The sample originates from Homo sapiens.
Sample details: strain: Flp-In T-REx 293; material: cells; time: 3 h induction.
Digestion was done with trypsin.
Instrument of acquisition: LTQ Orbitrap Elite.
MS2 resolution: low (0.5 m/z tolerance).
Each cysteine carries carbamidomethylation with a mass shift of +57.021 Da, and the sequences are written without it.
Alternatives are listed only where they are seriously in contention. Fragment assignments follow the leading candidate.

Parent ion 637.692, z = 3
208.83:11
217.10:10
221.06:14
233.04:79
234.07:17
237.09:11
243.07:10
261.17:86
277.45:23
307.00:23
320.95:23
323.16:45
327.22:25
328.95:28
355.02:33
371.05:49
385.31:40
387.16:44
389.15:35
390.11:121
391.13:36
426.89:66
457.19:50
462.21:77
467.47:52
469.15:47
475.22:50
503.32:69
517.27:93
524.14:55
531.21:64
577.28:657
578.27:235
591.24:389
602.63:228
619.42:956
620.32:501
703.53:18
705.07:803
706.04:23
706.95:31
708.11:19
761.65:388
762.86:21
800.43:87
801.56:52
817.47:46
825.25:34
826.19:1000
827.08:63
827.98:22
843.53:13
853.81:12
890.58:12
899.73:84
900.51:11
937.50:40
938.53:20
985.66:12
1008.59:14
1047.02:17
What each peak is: 800.43 = y6 | 937.50 = y7 | 1008.59 = y8 | 602.63 = y10^2 | 705.07 = y12^2 | 761.65 = y13^2 | 826.19 = y14^2 | 899.73 = y15^2 | 261.17 = b2 | 390.11 = b3 | 503.32 = b4 | 391.13 = b3 M+1 | 801.56 = y6 M+1 | 938.53 = y7 M+1
Candidates:
1. IFEIFGPVAHPFYVLR(+6) | 99%
Theoretical neutral mass: 1910.0550 Da
Matched intensity: 42%
Backbone bonds with an ion: 8 of 15
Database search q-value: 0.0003
Taxon: Homo sapiens
Order not fixed by the main ion series: F5-G6, P7-V8, P11-R16